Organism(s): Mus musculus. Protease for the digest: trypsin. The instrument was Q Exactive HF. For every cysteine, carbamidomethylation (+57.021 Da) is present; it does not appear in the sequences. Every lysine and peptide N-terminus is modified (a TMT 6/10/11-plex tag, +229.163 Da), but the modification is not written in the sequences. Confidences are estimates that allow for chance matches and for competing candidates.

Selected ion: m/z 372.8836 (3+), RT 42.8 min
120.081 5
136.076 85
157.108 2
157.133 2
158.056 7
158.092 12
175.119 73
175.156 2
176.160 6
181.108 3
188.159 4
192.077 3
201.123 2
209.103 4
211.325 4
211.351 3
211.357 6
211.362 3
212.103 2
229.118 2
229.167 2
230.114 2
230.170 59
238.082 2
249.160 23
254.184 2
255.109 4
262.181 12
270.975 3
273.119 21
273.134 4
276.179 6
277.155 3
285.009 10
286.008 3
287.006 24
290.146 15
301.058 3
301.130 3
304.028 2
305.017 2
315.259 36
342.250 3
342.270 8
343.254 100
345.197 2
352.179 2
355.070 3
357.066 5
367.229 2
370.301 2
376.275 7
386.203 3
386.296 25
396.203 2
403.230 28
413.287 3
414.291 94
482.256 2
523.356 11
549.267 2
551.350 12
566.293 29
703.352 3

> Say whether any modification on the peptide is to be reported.
No modifications to list.

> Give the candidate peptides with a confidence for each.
{"LAHYIDR": "very strong"}

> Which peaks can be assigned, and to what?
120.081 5 ?
136.076 85 imm(Y)
157.108 2 y1-H2O
157.133 2 ?
158.056 7 ?
158.092 12 y1-NH3
175.119 73 y1
175.156 2 ?
176.160 6 ?
181.108 3 int. AH-CO
188.159 4 ?
192.077 3 ?
201.123 2 int. ID-CO
209.103 4 int. AH
211.325 4 ?
211.351 3 ?
211.357 6 ?
211.362 3 ?
212.103 2 ?
229.118 2 int. ID
229.167 2 ?
230.114 2 ?
230.170 59 cleaved tag
238.082 2 ?
249.160 23 int. YI-CO
254.184 2 ?
255.109 4 ?
262.181 12 ?
270.975 3 ?
273.119 21 y2-NH3
273.134 4 int. HY-CO
276.179 6 b3^2
277.155 3 int. YI
285.009 10 ?
286.008 3 ?
287.006 24 ?
290.146 15 y2
301.058 3 ?
301.130 3 int. HY
304.028 2 ?
305.017 2 ?
315.259 36 a1
342.250 3 ?
342.270 8 ?
343.254 100 b1
345.197 2 ?
352.179 2 y5^2
355.070 3 ?
357.066 5 ?
367.229 2 ?
370.301 2 ?
376.275 7 ?
386.203 3 y3-NH3
386.296 25 a2
396.203 2 ?
403.230 28 y3
413.287 3 ?
414.291 94 b2
482.256 2 ?
523.356 11 a3
549.267 2 y4-NH3
551.350 12 b3
566.293 29 y4
703.352 3 y5

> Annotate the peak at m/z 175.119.
m/z 175.119 = y1; the last residue (R), charge 1+.

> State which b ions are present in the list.
b1, b2 and b3.